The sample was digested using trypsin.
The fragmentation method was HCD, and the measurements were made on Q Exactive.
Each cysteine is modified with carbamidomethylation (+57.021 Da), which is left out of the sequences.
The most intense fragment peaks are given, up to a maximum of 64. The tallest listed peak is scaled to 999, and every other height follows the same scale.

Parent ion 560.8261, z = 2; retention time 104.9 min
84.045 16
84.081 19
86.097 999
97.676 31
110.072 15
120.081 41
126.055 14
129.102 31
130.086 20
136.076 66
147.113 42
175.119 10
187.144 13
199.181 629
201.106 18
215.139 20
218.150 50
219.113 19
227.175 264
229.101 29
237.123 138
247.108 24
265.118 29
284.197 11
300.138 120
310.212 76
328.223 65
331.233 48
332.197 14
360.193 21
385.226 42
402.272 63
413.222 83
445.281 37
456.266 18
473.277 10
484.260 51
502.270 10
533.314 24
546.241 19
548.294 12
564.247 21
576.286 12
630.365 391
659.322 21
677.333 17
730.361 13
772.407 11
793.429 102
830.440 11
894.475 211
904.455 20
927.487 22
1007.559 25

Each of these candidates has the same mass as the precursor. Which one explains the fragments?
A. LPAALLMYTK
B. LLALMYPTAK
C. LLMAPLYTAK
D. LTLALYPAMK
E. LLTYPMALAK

E. For the b and y ions, the match counts are 2 for A, 5 for B, 5 for C, 5 for D and 11 for E.

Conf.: secure
Peak assignments: 84.081 imm K-NH3 | 86.097 imm L/I | 129.102 y1-H2O | 130.086 y1-NH3 | 136.076 imm Y | 147.113 y1 | 187.144 LT-CO internal | 199.181 a2 | 201.106 PM-CO internal | 215.139 LT internal | 218.150 y2 | 227.175 b2 | 229.101 PM internal | 237.123 TY-CO internal | 247.108 TY-H2O internal | 265.118 TY internal | 300.138 PMA internal | 310.212 b3-H2O | 328.223 b3 | 331.233 y3 | 402.272 y4 | 413.222 PMAL internal | 473.277 b4-H2O | 484.260 PMALA internal | 533.314 y5 | 630.365 y6 | 772.407 b7-H2O | 793.429 y7 | 894.475 y8 | 1007.559 y9